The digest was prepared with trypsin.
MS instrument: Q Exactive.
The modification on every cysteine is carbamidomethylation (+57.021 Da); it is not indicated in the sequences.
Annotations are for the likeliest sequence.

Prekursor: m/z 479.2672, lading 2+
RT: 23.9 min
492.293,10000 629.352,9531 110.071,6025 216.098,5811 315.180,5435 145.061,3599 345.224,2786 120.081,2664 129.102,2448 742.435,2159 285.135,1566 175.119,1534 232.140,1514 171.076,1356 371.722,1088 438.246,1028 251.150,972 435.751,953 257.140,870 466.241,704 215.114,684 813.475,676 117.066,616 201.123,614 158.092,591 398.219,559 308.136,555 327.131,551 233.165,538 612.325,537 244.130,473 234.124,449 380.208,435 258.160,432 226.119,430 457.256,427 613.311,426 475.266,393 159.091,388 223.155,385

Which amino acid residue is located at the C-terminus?
Arginine, R.

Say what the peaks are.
{"imm. H": 110.071, "a2": 117.066, "imm. F": 120.081, "b2": 145.061, "y1-NH3": 158.092, "y1": 175.119, "y2-NH3": 215.114, "b3": 216.098, "int LH-CO": 223.155, "y2": 232.140, "int LH": 251.150, "int HF-CO": 257.140, "int HF": 285.135, "y5²⁺": 315.180, "y3": 345.224, "y6²⁺": 371.722, "int LHF": 398.219, "y8²⁺": 435.751, "a5": 438.246, "b5": 466.241, "y4-NH3": 475.266, "y4": 492.293, "y5-NH3": 612.325, "b6": 613.311, "y5": 629.352, "y6": 742.435, "y7": 813.475}

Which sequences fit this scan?
SGALHFLGR (confidence 99%)

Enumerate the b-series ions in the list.
b2, b3, b5 and b6.

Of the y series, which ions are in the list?
y1, y2, y3, y4, y5, y6, y7 and y8.

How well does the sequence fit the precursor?
+0.7 ppm, based on a calculated m/z of 479.2669.